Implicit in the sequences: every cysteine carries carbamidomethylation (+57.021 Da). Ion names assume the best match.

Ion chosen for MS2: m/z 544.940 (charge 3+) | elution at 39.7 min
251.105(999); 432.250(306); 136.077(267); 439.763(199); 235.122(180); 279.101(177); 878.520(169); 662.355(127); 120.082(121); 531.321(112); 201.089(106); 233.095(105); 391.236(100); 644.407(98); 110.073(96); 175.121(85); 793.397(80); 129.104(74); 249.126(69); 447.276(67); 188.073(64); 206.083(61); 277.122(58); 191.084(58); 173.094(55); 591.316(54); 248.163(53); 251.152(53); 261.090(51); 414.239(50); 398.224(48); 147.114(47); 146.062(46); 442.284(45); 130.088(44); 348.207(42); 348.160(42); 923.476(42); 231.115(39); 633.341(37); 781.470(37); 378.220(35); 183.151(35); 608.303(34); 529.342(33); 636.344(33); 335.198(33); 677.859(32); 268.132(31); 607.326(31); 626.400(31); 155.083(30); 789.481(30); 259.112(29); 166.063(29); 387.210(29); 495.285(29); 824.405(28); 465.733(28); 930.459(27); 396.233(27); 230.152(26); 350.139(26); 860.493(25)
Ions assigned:
147.114: y1 +K
248.163: y2 +T
335.198: y3 +S
432.250: y4 +P
531.321: y5 +V
644.407: y6 +I
781.470: y7 +H
391.236: y7^2+
878.520: y8 +P
439.763: y8^2+
677.859: y12^2+
279.101: b2 +DY
350.139: b3 +A
129.104: y1-18
130.088: y1-17
230.152: y2-18
414.239: y4-18
626.400: y6-18
495.285: y9-18^2+
633.341: y11-18^2+
261.090: b2-18
251.105: a2
173.094: int(AE-28)
201.089: int(AE)
235.122: int(PH)
249.126: int(EF-28)
251.152: int(HI)
259.112: int(EF-18)
277.122: int(EF)
348.160: int(AEF)
348.207: int(PHI)
447.276: int(PHIV)
110.073: imm(H)
120.082: imm(F)
136.077: imm(Y)
Top hit: DYAEFEPHIVPSTK, confident, 99%
Modifications: none | Molecular formula: C75H109N17O24 | Calculated mass: 1631.7831 Da | Matched intensity: 75% | Protein: Surfeit locus protein 2 (SURF2, Q15527) | Protein positions: 63-76 | Organism: Homo sapiens

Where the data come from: Source organism: Homo sapiens. Peptide fragmentation: HCD.